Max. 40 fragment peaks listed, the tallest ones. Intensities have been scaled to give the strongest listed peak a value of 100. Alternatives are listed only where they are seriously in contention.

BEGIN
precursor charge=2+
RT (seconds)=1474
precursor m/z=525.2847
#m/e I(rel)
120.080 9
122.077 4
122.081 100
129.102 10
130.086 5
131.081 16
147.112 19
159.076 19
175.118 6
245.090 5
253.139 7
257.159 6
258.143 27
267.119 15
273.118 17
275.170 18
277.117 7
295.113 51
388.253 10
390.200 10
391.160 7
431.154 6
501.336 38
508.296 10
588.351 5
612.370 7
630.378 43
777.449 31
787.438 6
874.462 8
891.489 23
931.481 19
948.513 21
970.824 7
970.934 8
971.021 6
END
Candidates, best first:
#1 TGNFELLQK (0.99)
Formula: C47H76N12O15 | Precursor error: -0.4 ppm | Explained intensity: 61% | Bond coverage: 8 of 8 | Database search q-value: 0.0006 | From protein: Uncharacterized protein (SS50377_17242, V6LEX6) | Order not shown by the fragments: none
Annotated peaks: 147.112 y1 +K; 275.170 y2 +Q; 388.253 y3 +L; 501.336 y4 +L; 630.378 y5 +E; 777.449 y6 +F; 891.489 y7 +N; 948.513 y8 +G; 159.076 b2 +TG; 273.118 b3 +N; 129.102 y1-H2O; 130.086 y1-NH3; 257.159 y2-H2O; 258.143 y2-NH3; 612.370 y5-H2O; 874.462 y7-NH3; 931.481 y8-NH3; 131.081 a2; 277.117 internal FE; 390.200 internal FEL; 391.160 internal NFE; 120.080 imm. F

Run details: This one is from Spironucleus salmonicida. Recorded for this sample: extract: native anti-HA co-immunoprecipitation eluate. The enzyme used for digestion was trypsin. Source instrument: Orbitrap Fusion Lumos.